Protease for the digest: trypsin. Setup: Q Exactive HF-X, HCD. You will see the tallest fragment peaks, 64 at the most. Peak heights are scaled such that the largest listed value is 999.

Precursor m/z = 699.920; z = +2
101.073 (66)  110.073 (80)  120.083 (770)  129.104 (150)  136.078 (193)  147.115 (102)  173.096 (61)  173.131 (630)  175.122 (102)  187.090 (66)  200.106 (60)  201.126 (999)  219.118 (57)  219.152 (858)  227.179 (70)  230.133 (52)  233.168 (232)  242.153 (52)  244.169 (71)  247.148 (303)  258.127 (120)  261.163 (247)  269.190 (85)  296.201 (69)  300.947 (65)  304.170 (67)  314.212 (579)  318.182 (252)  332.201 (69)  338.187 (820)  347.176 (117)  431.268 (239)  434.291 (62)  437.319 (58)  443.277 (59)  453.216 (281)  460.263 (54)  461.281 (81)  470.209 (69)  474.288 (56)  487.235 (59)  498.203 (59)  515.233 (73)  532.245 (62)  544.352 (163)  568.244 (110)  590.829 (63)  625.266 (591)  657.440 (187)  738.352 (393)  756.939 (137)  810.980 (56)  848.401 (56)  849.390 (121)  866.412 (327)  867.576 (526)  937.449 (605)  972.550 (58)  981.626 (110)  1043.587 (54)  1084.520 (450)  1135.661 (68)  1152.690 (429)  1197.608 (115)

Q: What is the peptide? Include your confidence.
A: FVGNNPILLLGNK [confident, 99%]

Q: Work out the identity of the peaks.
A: immonium F 120.083, y(1)-H2O+ 129.104, y(1)+ 147.115, a(2)+ 219.152, b(2)+ 247.148, y(2)+ 261.163, b(3)+ 304.170, y(3)+ 318.182, y(4)+ 431.268, y(8)++ 434.291, int PILL 437.319, b(5)-NH3+ 515.233, y(5)+ 544.352, y(6)+ 657.440, y(8)+ 867.576, y(9)+ 981.626, y(11)-NH3+ 1135.661, y(11)+ 1152.690

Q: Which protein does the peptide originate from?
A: Potassium-dependent GTPase involved in ribosome 30S assembly (yqeH, A0A1D2KYZ3, Brochothrix thermosphacta), residues 94 to 106.